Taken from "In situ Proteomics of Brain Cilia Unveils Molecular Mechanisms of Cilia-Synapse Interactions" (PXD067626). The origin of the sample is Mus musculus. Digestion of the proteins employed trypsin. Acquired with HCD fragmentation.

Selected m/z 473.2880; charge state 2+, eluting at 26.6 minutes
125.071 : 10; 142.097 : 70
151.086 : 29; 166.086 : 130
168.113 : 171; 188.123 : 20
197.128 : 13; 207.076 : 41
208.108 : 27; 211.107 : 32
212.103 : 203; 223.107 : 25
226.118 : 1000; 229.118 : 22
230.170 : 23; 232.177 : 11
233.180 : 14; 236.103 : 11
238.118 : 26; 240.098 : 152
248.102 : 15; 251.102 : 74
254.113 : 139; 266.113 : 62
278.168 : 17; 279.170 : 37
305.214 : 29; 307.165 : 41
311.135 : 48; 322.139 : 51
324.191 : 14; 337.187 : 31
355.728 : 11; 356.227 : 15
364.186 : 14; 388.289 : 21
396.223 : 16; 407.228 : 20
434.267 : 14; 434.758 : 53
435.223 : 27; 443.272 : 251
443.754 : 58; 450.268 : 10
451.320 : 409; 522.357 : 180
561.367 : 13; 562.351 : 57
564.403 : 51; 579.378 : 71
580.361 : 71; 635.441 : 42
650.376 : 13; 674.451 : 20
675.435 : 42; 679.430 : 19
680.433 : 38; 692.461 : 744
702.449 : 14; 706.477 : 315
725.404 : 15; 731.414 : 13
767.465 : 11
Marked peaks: {"y1 +K[+304.2071]": 451.320, "y2 +A": 522.357, "y3 +L": 635.441, "y4 +G": 692.461, "b3 +[+42.0106]-GPG": 254.113, "b4 +G": 311.135, "y4-18": 674.451, "y4-17": 675.435, "b3-18": 236.103, "a3": 226.118, "PGG internal": 212.103, "PGGLA internal": 396.223, "whole tag": 305.214}
Assignment: [+42.0106]-GPGGLAK[+304.2071] - 95%
Error: -0.1 ppm | Matched intensity: 55% | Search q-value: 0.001 | Measured neutral mass: 944.561 Da